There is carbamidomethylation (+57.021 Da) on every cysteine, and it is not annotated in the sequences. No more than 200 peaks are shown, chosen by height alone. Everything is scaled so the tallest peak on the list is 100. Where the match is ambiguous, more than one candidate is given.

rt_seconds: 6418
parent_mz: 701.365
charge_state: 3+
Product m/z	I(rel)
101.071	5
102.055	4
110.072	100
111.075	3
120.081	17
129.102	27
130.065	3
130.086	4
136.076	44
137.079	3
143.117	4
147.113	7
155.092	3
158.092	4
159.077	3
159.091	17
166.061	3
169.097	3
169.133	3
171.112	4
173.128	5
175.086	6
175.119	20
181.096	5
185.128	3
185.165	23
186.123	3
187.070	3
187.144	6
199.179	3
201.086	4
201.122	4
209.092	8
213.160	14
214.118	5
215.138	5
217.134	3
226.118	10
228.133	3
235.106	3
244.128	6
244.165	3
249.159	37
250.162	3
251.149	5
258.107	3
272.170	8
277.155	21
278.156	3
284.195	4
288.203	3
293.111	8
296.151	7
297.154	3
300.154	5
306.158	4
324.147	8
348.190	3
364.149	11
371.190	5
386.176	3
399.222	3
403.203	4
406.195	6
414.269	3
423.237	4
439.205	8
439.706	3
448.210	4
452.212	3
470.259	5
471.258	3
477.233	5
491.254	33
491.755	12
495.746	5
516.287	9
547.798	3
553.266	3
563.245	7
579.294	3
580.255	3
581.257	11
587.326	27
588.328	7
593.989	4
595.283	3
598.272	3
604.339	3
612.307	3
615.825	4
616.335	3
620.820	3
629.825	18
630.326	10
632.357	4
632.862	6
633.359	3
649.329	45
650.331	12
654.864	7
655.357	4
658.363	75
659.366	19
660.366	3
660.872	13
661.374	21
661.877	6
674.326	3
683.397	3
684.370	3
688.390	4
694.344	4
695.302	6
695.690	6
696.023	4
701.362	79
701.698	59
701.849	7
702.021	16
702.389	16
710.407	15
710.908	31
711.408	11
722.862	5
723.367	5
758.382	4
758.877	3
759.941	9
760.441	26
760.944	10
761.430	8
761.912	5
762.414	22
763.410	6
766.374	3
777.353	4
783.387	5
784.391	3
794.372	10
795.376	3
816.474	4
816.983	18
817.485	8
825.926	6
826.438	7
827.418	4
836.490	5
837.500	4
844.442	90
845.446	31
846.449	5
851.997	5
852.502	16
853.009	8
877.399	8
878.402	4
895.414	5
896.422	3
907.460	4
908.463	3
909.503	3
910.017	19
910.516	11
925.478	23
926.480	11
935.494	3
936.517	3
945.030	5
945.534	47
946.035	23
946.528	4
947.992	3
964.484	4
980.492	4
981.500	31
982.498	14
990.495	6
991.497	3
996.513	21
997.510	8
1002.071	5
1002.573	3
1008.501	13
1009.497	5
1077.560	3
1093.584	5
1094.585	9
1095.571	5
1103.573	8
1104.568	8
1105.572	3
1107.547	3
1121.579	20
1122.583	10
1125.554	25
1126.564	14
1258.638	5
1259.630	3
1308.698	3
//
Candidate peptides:
1. [Gln->pyro-Glu]-QPDKENVTLLHWAAINNR (firm)
PTMs: cyclisation to pyroglutamate on the N-terminus
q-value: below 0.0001
Source protein: Palmitoyltransferase ZDHHC17 (Zdhhc17, Q80TN5)
Species: Mus musculus
Fragment matches: y1 175.119; y3 403.203; y4 516.287; y5 587.326; y6 658.363; y7 844.442; y8 981.500; y8++ 491.254; y9 1094.585; y9++ 547.798; y10++ 604.339; y11 1308.698; y11++ 654.864; b2 209.092; b4 452.212; b5 581.257; b6 695.302; b7 794.372; b8 895.414; b8++ 448.210; b9 1008.501; b10 1121.579; b11 1258.638; b11++ 629.825; b12++ 722.862; b13++ 758.382; b16++ 907.460; b17++ 964.484; y1-NH3 158.092; y3-NH3 386.176; y7-NH3 827.418; y9-NH3 1077.560; b5-H2O 563.245; b8-H2O 877.399; b8-H2O++ 439.205; b9-H2O 990.495; b9-H2O++ 495.746; b10-H2O 1103.573; b11-H2O++ 620.820; a2 181.096; a7 766.374; a10 1093.584; prec-NH3+++ 695.690; prec+++ 701.362; VT-CO internal 173.128; AI internal 185.128; NV-CO internal 186.123; TL-CO internal 187.144; VT internal 201.122; NV internal 214.118; TL internal 215.138; IN internal 228.133; DK internal 244.128; LH internal 251.149; HW-CO internal 296.151; HW internal 324.147; KENV internal 471.258; immonium Q 101.071; immonium E 102.055; immonium H 110.072; immonium W 159.091; immonium H isotope 111.075; HW-CO internal isotope 297.154; b8-H2O++ isotope 439.706; y8++ isotope 491.755; y5 isotope 588.328; b11++ isotope 630.326; y6 isotope 659.366; y6 2nd isotope 660.366; prec-NH3+++ isotope 696.023; prec+++ isotope 701.698; b12++ isotope 723.367; b13++ isotope 758.877; b7 isotope 795.376; y7 isotope 845.446; y7 2nd isotope 846.449; b8-H2O isotope 878.402; b8 isotope 896.422; y8 isotope 982.498; b9-H2O isotope 991.497; b9 isotope 1009.497; b10-H2O isotope 1104.568; b10-H2O 2nd isotope 1105.572; b10 isotope 1122.583; b11 isotope 1259.630

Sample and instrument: The sample material stems from Mus musculus. Sample conditions: genotype: wild type; material: forebrain; extract: integral membrane fraction (carbonate-extracted); time: adult. Proteins were digested with trypsin.